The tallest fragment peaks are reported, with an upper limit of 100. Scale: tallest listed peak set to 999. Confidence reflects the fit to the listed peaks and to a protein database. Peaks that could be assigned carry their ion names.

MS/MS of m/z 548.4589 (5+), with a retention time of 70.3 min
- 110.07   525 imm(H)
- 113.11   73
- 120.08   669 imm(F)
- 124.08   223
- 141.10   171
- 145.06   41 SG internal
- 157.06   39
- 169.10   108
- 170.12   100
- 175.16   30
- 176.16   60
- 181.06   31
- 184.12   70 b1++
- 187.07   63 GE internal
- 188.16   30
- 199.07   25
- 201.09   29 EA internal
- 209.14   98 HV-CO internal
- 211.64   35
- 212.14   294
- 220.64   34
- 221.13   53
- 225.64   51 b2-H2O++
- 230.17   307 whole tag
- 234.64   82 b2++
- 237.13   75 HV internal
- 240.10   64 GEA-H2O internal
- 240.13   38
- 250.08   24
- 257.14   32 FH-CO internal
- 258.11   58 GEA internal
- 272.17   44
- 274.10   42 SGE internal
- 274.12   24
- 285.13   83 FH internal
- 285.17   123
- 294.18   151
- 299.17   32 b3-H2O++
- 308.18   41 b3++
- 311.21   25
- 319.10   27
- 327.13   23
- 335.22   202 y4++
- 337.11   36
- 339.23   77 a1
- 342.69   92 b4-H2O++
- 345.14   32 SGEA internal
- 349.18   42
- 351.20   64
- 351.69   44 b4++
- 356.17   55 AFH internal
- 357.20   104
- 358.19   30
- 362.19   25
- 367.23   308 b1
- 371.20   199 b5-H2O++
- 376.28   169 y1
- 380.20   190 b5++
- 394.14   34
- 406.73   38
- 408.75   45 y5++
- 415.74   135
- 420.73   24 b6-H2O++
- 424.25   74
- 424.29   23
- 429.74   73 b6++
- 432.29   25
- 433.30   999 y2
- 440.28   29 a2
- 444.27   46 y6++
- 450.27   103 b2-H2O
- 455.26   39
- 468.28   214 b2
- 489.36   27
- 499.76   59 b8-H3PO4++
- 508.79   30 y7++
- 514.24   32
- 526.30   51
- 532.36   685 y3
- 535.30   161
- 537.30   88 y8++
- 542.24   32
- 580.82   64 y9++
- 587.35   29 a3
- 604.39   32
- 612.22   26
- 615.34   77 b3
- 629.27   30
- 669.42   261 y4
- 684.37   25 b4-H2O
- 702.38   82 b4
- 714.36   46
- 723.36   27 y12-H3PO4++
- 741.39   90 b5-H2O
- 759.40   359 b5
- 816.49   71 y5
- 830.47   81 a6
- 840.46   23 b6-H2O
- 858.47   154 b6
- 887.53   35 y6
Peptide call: [TMT6plex]-HTFSGVAS[Phospho]VES[Phospho]SSGEAFHVGK[TMT6plex]
Confidence: tentative, 50%
Close rivals: [TMT6plex]-HTFSGVAS[Phospho]VESS[Phospho]SGEAFHVGK[TMT6plex] (tentative, 40%)
The fragments leave the site open.
From protein: Alpha-2-HS-glycoprotein (AHSG, P12763); Species: Bos taurus; Measured neutral mass: 2737.258 Da

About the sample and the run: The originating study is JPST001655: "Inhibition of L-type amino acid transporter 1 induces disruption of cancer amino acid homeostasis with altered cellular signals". The sample is from Homo sapiens. Recorded for this sample: material: biliary tract cancer cells; strain: KKU-100; time: 30 min; extract: Fe(III)-IMAC phosphopeptide enrichment. The proteins were cleaved with trypsin. The instrument in this experiment was Q Exactive.